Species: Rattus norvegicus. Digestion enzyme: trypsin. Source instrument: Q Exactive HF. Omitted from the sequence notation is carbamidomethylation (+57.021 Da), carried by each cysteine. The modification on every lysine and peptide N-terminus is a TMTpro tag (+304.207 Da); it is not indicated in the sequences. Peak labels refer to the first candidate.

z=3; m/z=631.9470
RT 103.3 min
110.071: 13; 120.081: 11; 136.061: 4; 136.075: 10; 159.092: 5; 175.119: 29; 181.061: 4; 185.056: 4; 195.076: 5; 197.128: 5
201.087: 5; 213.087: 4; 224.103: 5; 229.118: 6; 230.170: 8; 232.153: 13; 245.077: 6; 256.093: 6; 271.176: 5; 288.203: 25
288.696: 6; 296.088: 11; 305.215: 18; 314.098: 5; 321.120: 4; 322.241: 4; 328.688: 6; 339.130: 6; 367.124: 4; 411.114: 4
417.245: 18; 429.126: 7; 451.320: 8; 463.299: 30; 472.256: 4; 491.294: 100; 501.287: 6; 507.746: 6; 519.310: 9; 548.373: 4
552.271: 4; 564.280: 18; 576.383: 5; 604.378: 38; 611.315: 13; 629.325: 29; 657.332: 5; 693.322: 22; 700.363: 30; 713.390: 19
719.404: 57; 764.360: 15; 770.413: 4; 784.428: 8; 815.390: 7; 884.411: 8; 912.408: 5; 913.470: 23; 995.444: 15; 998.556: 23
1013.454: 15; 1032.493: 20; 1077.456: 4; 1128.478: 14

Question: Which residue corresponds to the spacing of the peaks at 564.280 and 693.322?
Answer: They sit 129.042 apart, and that matches glutamate (E) (residue mass 129.043).

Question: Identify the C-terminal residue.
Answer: Arginine, R.

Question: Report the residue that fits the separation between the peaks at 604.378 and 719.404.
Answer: gap=115.026; residue=aspartate (D); residue mass=115.027

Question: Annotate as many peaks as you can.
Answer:
* 491.29 = b_1
* 719.40 = b_3
* 604.38 = b_2
* 700.36 = y_6-CH4SO
* 463.30 = a_1
* 629.33 = y_5-CH4SO
* 175.12 = y_1
* 288.20 = y_2
* 693.32 = y_5
* 1032.49 = b_6-H3PO4
* 564.28 = y_4
* 417.25 = y_3
* 305.22 = intact tag
* 764.36 = y_6
* 815.39 = y_7-CH4SO
* 245.08 = int. DE
* 229.12 = int. LD
* 201.09 = int. AE
* 576.38 = a_2
* 271.18 = y_2-NH3
* 159.09 = immonium W
* 1077.46 = y_9-H3PO4

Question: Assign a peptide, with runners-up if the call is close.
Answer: WLDES[Phospho]DAEM[Oxidation]ELR
Est. probability: 0.99
Also possible: none